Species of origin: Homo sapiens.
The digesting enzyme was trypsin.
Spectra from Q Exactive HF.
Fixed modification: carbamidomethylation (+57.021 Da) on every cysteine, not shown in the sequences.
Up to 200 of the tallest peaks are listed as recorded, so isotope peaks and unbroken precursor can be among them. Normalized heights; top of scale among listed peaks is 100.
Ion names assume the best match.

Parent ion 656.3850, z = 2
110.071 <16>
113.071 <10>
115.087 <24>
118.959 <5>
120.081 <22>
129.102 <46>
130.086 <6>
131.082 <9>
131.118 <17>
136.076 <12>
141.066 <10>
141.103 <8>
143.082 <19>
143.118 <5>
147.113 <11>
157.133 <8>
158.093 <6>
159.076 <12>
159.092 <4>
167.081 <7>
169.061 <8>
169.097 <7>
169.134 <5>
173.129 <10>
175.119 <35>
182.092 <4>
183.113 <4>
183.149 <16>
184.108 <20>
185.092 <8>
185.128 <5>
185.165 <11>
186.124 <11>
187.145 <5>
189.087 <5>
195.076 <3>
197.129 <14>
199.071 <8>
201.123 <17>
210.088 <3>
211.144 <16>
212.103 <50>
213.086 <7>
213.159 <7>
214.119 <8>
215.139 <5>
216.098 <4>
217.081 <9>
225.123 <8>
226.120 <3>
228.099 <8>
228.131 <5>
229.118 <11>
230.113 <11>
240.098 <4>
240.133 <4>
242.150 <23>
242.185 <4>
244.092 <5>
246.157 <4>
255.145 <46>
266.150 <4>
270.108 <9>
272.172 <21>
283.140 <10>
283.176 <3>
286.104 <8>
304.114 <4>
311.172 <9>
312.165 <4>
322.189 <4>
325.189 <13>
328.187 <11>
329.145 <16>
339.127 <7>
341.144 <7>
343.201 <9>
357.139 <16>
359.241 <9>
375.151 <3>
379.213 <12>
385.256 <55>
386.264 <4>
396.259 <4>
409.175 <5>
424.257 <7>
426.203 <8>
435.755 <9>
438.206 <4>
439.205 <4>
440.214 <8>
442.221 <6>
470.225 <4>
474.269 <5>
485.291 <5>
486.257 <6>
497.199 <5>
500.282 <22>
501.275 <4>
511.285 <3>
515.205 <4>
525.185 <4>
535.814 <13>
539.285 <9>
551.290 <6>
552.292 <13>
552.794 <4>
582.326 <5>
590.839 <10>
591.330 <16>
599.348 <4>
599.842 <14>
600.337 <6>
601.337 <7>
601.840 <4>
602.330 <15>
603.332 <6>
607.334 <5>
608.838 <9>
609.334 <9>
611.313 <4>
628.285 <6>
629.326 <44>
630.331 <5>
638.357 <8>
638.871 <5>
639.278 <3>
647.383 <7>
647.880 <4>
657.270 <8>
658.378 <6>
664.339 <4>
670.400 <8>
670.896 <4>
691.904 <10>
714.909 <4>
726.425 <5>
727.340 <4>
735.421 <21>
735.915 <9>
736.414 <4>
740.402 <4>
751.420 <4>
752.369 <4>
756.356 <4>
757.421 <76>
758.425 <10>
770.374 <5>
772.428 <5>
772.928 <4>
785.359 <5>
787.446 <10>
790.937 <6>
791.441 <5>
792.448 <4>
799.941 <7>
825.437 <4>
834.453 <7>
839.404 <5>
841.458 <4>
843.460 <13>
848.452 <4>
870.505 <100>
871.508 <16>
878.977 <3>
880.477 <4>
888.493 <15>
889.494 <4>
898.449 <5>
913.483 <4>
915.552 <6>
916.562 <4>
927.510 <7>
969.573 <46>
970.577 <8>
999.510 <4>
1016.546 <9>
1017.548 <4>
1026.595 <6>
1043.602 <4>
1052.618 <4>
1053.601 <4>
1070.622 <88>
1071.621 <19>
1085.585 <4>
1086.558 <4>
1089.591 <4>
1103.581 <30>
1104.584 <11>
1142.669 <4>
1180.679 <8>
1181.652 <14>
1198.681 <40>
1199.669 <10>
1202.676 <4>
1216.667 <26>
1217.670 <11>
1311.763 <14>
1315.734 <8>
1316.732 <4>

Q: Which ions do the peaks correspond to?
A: y1-NH3 at 158.093; int TV-CO at 173.129; y1 at 175.119; int TV-H2O at 183.113; int LP-CO at 183.149; int VI-CO at 185.165; int TV at 201.123; int LP at 211.144; int QT-H2O at 212.103; int VI at 213.159; b2-NH3 at 225.123; int DL at 229.118; int QT at 230.113; b2 at 242.150; int IK at 242.185; y2-NH3 at 255.145; y2 at 272.172; b3-H2O at 325.189; b3 at 343.201; y6^2+ at 379.213; y3 at 385.256; b4-H2O at 424.257; y7^2+ at 435.755; y8^2+ at 485.291; int IKED at 486.257; y4 at 500.282; y9^2+ at 535.814; y10-H2O^2+ at 590.839; y10-NH3^2+ at 591.330; y10^2+ at 599.842; y5-H2O at 611.313; y5 at 629.326; y5 M+1 at 630.331; p-H2O^2+ at 647.383; p-H2O^2+ M+1 at 647.880; y6-NH3 at 740.402; y6 at 757.421; y6 M+1 at 758.425; y7 at 870.505; y7 M+1 at 871.508; b8 at 927.510; y8 at 969.573; y8 M+1 at 970.577; y9-H2O at 1052.618; y9-NH3 at 1053.601; y9 at 1070.622; y9 M+1 at 1071.621; y10-H2O at 1180.679; y10-NH3 at 1181.652; y10 at 1198.681; p at 1311.763

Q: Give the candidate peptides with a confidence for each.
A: LQTVIKEDLPR [near certain]

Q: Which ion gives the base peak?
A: The ion observed at m/z 870.505 is y7. It represents the last 7 residues (IKEDLPR), charge 1+.